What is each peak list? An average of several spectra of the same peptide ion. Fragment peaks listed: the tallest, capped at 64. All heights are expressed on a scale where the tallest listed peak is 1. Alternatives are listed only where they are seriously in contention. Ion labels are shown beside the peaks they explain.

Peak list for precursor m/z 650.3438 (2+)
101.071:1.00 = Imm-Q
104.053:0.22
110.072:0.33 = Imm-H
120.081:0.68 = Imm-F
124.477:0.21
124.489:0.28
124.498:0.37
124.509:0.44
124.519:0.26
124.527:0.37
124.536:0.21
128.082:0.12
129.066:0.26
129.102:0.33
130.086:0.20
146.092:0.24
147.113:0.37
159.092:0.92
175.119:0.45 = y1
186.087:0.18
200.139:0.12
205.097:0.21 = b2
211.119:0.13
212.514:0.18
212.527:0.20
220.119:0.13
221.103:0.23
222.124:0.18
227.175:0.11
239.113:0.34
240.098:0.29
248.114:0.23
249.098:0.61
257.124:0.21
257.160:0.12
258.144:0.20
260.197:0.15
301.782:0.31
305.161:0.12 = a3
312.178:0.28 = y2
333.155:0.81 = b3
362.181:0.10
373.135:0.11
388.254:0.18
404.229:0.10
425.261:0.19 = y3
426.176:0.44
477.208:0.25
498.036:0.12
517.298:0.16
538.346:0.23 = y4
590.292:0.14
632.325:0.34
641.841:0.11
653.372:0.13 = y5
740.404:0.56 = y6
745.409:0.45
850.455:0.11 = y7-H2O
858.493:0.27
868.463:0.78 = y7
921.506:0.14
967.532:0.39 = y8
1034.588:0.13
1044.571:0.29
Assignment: FGQVQSDIIHR
Posterior probability: 99%
Elemental formula: C57H90N18O17
Calculated monoisotopic mass: 1298.6731 Da
Matched intensity: 34%
Backbone bonds with an ion: 9 of 10

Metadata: Species sampled: Escherichia coli. Ion dissociation was performed by HCD.